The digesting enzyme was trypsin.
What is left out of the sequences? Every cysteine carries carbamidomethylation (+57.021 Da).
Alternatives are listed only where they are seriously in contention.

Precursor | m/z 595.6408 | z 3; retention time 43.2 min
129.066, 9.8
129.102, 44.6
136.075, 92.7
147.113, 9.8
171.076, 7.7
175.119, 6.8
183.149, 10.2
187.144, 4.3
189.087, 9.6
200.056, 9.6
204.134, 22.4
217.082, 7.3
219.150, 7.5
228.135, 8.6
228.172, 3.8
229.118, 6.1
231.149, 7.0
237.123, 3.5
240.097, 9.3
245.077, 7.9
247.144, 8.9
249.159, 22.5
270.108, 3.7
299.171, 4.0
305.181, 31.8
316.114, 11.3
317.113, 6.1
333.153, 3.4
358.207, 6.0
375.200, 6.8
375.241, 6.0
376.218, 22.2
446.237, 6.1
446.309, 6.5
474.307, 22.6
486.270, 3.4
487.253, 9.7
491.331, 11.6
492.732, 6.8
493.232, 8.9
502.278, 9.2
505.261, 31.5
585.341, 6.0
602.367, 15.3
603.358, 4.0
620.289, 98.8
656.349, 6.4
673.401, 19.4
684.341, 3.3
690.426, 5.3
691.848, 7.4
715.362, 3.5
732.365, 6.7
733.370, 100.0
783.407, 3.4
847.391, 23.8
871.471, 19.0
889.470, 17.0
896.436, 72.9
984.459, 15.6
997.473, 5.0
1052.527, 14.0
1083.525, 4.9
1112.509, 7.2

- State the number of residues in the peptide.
  The peptide has 16 residues.

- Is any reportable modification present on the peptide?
  Yes, it has deamidation on N7.

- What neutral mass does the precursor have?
  1783.901 Da, where the mass equals 3 times (m/z − 1.00728).

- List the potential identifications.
  KVFVQAN(+0.98)TYLDEATGK
Reliability: 98%

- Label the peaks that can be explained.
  [(733.37, "y7"), (620.29, "y6"), (136.08, "immonium Y"), (896.44, "y8"), (129.10, "y1-H2O"), (305.18, "y3"), (505.26, "y5"), (474.31, "b4"), (204.13, "y2"), (376.22, "y4"), (673.40, "b6"), (871.47, "b8-H2O"), (889.47, "b8"), (602.37, "b5"), (1052.53, "b9"), (316.11, "internal DEA"), (147.11, "y1"), (487.25, "y5-H2O"), (189.09, "internal N(+0.98)T-CO"), (493.23, "internal N(+0.98)TYL"), (247.14, "internal VF"), (228.14, "internal VQ"), (245.08, "internal DE"), (219.15, "internal VF-CO"), (217.08, "internal N(+0.98)T"), (1112.51, "y10"), (375.20, "internal FVQ"), (732.37, "b13-NH3^2"), (446.31, "a4"), (229.12, "internal LD"), (446.24, "internal FVQA"), (375.24, "b3"), (585.34, "b5-NH3"), (358.21, "b3-NH3"), (997.47, "y9"), (299.17, "internal VQA"), (228.17, "b2"), (715.36, "y7-H2O")]